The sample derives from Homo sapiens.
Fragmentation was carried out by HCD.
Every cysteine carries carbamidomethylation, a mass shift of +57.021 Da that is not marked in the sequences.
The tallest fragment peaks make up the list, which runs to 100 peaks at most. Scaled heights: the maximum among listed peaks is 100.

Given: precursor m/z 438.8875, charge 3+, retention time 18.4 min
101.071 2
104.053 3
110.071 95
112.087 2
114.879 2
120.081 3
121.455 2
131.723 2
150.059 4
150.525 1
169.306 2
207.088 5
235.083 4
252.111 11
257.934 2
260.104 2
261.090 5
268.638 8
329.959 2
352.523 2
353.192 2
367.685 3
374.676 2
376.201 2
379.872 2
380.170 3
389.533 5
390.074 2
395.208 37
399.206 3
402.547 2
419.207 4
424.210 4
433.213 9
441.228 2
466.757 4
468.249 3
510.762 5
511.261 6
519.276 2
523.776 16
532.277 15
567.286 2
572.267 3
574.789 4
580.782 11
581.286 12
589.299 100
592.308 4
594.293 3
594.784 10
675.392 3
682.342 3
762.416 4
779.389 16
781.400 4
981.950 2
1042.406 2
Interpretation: HNQRPTFRQM
Confidence in the match: high, 99%
Elemental formula: C55H87N21O15S
Precursor mass error: -0.3 ppm
Order taken from the database: none
Labelled peaks: 101.071 immonium Q | 104.053 immonium M | 110.071 immonium H | 112.087 immonium R-NH3 | 120.081 immonium F | 150.059 y1+ | 235.083 b2-NH3+ | 252.111 b2+ | 261.090 y2-NH3+ | 268.638 b4++ | 367.685 b6++ | 380.170 b3+ | 433.213 p-NH3+++ | 441.228 b7++ | 468.249 y7++ | 510.762 b8-NH3++ | 511.261 b8-NH3++ 13C | 519.276 b8++ | 532.277 y8++ | 574.789 b9-NH3++ | 580.782 y9-NH3++ | 581.286 y4+ | 589.299 y9++ | 682.342 y5+ | 779.389 y6+